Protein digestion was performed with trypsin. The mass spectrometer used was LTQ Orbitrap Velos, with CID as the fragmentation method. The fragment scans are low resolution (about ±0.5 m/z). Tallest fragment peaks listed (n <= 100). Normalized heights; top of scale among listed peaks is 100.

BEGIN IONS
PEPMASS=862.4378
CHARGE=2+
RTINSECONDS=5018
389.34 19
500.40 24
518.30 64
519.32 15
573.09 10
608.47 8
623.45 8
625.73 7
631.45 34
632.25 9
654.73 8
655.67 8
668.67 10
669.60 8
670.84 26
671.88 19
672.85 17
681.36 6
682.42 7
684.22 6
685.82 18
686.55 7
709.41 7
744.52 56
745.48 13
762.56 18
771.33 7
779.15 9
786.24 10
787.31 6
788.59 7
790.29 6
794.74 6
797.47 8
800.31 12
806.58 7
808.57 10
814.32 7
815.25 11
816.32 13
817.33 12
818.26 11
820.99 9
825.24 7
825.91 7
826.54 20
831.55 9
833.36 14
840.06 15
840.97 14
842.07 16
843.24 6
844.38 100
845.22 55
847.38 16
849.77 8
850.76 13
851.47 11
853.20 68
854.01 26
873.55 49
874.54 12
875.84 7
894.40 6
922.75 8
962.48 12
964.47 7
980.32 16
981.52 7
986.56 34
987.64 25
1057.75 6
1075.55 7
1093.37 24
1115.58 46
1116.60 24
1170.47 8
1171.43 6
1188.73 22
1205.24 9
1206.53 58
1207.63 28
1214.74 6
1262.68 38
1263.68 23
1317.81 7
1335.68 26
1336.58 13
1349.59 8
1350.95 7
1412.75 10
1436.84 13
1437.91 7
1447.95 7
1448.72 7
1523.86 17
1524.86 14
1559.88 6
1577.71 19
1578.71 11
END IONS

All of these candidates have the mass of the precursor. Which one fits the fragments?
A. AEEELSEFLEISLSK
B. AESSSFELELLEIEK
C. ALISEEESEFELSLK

Answer: B

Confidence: very high, 99%
Annotation: 389.34 = y3, 518.30 = y4, 519.32 = y4 isotope, 631.45 = y5, 632.25 = y5 isotope, 744.52 = y6, 745.48 = y6 isotope, 762.56 = y13(2+), 833.36 = b8-H2O, 851.47 = b8, 853.20 = p-H2O(2+), 873.55 = y7, 874.54 = y7 isotope, 962.48 = b9-H2O, 980.32 = b9, 986.56 = y8, 987.64 = y8 isotope, 1075.55 = b10-H2O, 1093.37 = b10, 1115.58 = y9, 1116.60 = y9 isotope, 1188.73 = b11-H2O, 1206.53 = b11, 1207.63 = b11 isotope, 1262.68 = y10, 1263.68 = y10 isotope, 1317.81 = b12-H2O, 1335.68 = b12, 1336.58 = b12 isotope, 1349.59 = y11, 1436.84 = y12, 1437.91 = y12 isotope, 1523.86 = y13, 1524.86 = y13 isotope, 1559.88 = b14-H2O, 1577.71 = b14, 1578.71 = b14 isotope